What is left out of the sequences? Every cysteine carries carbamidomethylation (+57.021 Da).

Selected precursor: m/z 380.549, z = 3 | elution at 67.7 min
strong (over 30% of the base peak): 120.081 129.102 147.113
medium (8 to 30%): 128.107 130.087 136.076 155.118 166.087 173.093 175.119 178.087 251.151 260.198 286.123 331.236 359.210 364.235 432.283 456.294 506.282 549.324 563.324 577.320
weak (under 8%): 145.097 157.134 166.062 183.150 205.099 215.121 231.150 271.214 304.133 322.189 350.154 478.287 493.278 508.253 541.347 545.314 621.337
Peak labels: 147.11 = y1+ | 260.20 = y2+ | 331.24 = y3+ | 432.28 = y4+ | 563.32 = y5+ | 359.21 = b3+ | 506.28 = b4+ | 577.32 = b5+ | 129.10 = y1-H2O+ | 130.09 = y1-NH3+ | 545.31 = y5-H2O+ | 478.29 = a4+ | 549.32 = a5+ | 145.10 = int TA-CO | 173.09 = int TA | 286.12 = int AMT-H2O | 304.13 = int AMT | 350.15 = int MFA | 120.08 = imm. F
Proposed peptide: KVMFAMTAIK
How sure: near certain
Modifications: none | Elemental formula: C52H90N12O12S2 | Theoretical neutral mass: 1138.6243 Da | Matched intensity: 63% | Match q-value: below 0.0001

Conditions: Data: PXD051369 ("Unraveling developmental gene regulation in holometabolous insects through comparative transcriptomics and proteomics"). organism=Bombyx mori. enzyme=trypsin. Instrument: Orbitrap Exploris 480; fragmentation: HCD.